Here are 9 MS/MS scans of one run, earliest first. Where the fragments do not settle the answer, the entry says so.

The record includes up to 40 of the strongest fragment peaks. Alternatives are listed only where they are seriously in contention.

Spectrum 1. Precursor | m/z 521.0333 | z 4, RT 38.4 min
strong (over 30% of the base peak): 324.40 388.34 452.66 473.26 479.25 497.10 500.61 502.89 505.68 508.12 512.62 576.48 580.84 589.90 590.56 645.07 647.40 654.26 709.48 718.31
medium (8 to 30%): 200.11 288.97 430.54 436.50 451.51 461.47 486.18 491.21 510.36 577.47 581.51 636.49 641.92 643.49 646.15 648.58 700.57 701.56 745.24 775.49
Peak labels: {"451.51": "y1", "461.47": "y6(2+)", "589.90": "y8(2+)", "654.26": "y9(2+)", "718.31": "y10(2+)", "576.48": "b3", "288.97": "b3(2+)", "647.40": "b4", "775.49": "b5", "580.84": "b8(2+)", "701.56": "b11(2+)", "577.47": "b3 13C", "648.58": "b4 13C"}
Peptide matches:
1) (tmtpro)-EAAAQQQESAT(-h2o)TQK(tmtpro) (0.40)
2) (tmtpro)-EAAAQQQESATT(-h2o)QK(tmtpro) (0.20)
3) (tmtpro)-EAAAQQQES(-h2o)ATTQK(tmtpro) (0.20)
4) none of these (0.20)
These differ only in where the modification sits.

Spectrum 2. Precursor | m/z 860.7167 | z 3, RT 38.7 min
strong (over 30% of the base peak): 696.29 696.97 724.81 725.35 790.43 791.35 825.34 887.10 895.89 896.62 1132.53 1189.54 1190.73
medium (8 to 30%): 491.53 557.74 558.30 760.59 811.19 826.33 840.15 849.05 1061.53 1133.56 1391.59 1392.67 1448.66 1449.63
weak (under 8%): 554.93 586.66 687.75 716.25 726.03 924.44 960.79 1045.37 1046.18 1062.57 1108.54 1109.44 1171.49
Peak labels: {"825.34": "y7", "924.44": "y8", "1108.54": "y10", "554.93": "y10(2+)", "1391.59": "y13", "696.29": "y13(2+)", "1448.66": "y14", "724.81": "y14(2+)", "760.59": "y15(2+)", "811.19": "y16(2+)", "895.89": "y18(2+)", "1045.37": "y21(2+)", "790.43": "b5", "1061.53": "b8", "1132.53": "b9", "1189.54": "b10", "887.10": "y18-H2O(2+)", "1171.49": "b10-H2O", "791.35": "b5 13C", "826.33": "y7 13C", "1062.57": "b8 13C", "1109.44": "y10 13C", "1133.56": "b9 13C", "1190.73": "b10 13C", "1449.63": "y14 13C"}
Peptide matches:
1) (tmtpro)-GEP(ox)GEP(ox)GTAGP(ox)P(ox)GPSVGDEDSM(ox)R (0.30)
2) (tmtpro)-GEP(ox)GEP(ox)GTAGPP(ox)GP(ox)SVGDEDSM(ox)R (0.05)
3) none of these (0.65)
These differ only in where the modification sits.

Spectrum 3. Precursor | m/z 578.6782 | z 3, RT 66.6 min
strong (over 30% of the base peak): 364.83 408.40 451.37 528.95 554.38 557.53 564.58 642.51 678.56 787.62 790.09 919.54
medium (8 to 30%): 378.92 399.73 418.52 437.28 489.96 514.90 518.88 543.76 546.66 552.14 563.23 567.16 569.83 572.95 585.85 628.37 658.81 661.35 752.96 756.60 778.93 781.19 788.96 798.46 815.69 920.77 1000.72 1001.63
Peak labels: {"451.37": "y1", "564.58": "y2", "678.56": "y3", "815.69": "y4", "408.40": "y4(2+)", "489.96": "y5(2+)", "418.52": "b1", "756.60": "b5", "378.92": "b5(2+)", "919.54": "b6", "528.95": "b7(2+)", "642.51": "b9(2+)", "546.66": "b3 or y2-H2O", "572.95": "precursor-H2O(3+)"}
Peptide matches:
1) (tmtpro)-IGAE(-h2o)VYHNLK(tmtpro) (0.85)
2) none of these (0.15)
Calculated monoisotopic mass: 1733.0121 Da | Error: +0.4 ppm | Explained intensity: 53% | Cleavages seen: 6 of 9

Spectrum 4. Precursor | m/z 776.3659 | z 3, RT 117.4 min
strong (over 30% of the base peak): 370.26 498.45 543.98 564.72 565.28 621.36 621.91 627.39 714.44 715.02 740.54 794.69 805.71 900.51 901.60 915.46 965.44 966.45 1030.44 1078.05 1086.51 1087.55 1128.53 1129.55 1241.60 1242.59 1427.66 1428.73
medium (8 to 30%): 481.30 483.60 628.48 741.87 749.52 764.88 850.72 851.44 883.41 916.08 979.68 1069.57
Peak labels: {"370.26": "y3", "498.45": "y4", "627.39": "y5", "740.54": "y6", "900.51": "y7", "543.98": "y8(2+)", "965.44": "b6", "1128.53": "b7", "1241.60": "b8", "621.36": "b8(2+)", "1427.66": "b9", "714.44": "b9(2+)", "794.69": "b10(2+)", "850.72": "b11(2+)", "915.46": "b12(2+)", "979.68": "b13(2+)", "1030.44": "b14(2+)", "481.30": "y4-NH3", "883.41": "y7-NH3", "1069.57": "y8-NH3", "1086.51": "y8 or b15(2+)", "901.60": "y7 13C", "966.45": "b6 13C", "1129.55": "b7 13C", "1242.59": "b8 13C", "1428.73": "b9 13C"}
Peptide matches:
1) (tmtpro)-GETDEEYLWC(cam)IEQTLH (0.99)
Calculated monoisotopic mass: 2326.0748 Da | Error: +0.5 ppm | Explained intensity: 69% | Cleavages seen: 9 of 15

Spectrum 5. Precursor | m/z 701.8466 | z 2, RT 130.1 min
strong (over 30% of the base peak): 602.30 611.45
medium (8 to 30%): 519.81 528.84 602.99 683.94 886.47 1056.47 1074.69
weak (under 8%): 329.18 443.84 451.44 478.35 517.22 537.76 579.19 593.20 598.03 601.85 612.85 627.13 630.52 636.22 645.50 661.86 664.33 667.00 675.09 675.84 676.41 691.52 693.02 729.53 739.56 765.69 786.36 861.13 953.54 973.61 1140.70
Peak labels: {"329.18": "y2", "517.22": "y4", "664.33": "y5", "886.47": "b5", "973.61": "b6", "1074.69": "b7", "1056.47": "b7-H2O", "693.02": "precursor-H2O(2+)"}
Peptide matches:
1) (tmtpro)-TFDAFSTFY (0.80)
2) none of these (0.20)

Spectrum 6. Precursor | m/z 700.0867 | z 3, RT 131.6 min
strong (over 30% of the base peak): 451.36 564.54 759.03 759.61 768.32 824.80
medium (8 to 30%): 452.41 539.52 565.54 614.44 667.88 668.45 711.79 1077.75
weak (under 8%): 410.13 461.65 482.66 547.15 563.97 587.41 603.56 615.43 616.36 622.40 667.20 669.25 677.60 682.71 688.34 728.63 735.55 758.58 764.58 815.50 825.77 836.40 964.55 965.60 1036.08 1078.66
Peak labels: {"451.36": "y1", "564.54": "y2", "677.60": "y3", "764.58": "y4", "682.71": "y9(2+)", "622.40": "b3", "735.55": "b4", "964.55": "b6", "1077.75": "b7", "539.52": "b7(2+)", "603.56": "b8(2+)", "667.88": "b9(2+)", "711.79": "b10(2+)", "768.32": "b11(2+)", "824.80": "b12(2+)", "759.03": "b11-H2O(2+)", "452.41": "y1 13C", "565.54": "y2 13C", "965.60": "b6 13C", "1078.66": "b7 13C"}
Peptide matches:
1) (tmtpro)-MSVLTQLQESLLK(tmtpro) (0.99)
Calculated monoisotopic mass: 2097.2365 Da | Error: +0.9 ppm | Explained intensity: 74% | Cleavages seen: 9 of 12

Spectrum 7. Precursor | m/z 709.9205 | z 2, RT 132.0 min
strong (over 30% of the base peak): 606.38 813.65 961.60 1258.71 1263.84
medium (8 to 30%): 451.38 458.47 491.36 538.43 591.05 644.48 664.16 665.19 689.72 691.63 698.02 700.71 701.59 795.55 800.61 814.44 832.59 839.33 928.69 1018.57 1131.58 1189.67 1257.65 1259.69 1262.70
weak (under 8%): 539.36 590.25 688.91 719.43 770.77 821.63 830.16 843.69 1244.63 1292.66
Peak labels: {"458.47": "y4", "813.65": "y7", "928.69": "y8", "491.36": "b1", "606.38": "b2", "719.43": "b3", "832.59": "b4", "961.60": "b5", "1018.57": "b6", "1131.58": "b7", "1244.63": "b8", "795.55": "y7-H2O", "691.63": "a3"}
Peptide matches:
1) (tmtpro)-WDIIEGLIR (0.99)
Calculated monoisotopic mass: 1417.8254 Da | Error: +0.7 ppm | Explained intensity: 41% | Cleavages seen: 8 of 8

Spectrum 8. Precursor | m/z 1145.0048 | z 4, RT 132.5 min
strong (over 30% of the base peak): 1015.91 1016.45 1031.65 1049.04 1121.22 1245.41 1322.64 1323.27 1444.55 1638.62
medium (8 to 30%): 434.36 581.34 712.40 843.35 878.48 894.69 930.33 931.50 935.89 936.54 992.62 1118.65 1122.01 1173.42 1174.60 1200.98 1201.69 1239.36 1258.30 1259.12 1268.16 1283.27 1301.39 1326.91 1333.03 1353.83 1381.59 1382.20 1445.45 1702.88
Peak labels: {"581.34": "y5", "712.40": "y6", "843.35": "y7", "930.33": "y8", "1173.42": "y10", "1301.39": "y11", "1353.83": "y23(2+)", "1118.65": "y29(3+)", "878.48": "b13(2+)", "1016.45": "b15(2+)", "1121.22": "b17(2+)", "1200.98": "b18(2+)", "1322.64": "b20(2+)", "1444.55": "b23(2+)", "1638.62": "b26(2+)", "434.36": "y4 or b1", "931.50": "y8 13C", "1174.60": "y10 13C"}
Peptide matches:
1) (tmtpro)-EGVMEFLLANHPLDC(cam)PIC(cam)DQGGEC(cam)DLQDQSMMFGSDR via the M+1 peak (0.70)
2) (tmtpro)-EGVMEFLLAN(deam)HPLDC(cam)PIC(cam)DQGGEC(cam)DLQDQSMMFGSDR (0.15)
3) none of these (0.15)

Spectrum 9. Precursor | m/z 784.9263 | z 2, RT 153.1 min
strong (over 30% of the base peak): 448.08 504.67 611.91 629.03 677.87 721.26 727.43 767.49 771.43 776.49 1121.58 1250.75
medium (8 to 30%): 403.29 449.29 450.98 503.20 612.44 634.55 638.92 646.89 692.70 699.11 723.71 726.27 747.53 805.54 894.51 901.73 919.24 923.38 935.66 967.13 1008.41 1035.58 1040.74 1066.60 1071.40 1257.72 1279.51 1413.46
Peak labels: {"448.08": "y3", "935.66": "y7", "1066.60": "y8", "503.20": "b2", "634.55": "b3", "747.53": "b4", "894.51": "b5", "1008.41": "b6", "1121.58": "b7", "1250.75": "b8"}
Peptide matches:
1) (tmtpro)-VVMLFNIENW (0.99)
Calculated monoisotopic mass: 1567.8393 Da | Error: -0.8 ppm | Explained intensity: 25% | Cleavages seen: 7 of 9

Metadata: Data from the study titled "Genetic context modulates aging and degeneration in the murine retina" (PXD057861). The sample derives from Mus musculus. Proteomics part of a multi-omics study of retinal aging across nine genetically diverse mouse strains (C57BL/6J, 129S1/SvImJ, NZO/HlLtJ, WSB/EiJ, CAST/EiJ, PWK/PhJ, NOD/ShiLtJ, A/J, BALB/cJ) at 4, 12 and 18+ months in both sexes. Retinal samples were randomized into TMTpro 16-plex multiplexes with a pooled carrier channel, so each run mixes strains and ages. Sample details: material: retina; mixed conditions: nine mouse strains at 4, 12 and 18 months, both sexes, plus pooled carrier channel. Digested with trypsin. Recorded with CID fragmentation (instrument: Orbitrap Eclipse). Fragments were measured at unit resolution, so match them within 0.5 m/z.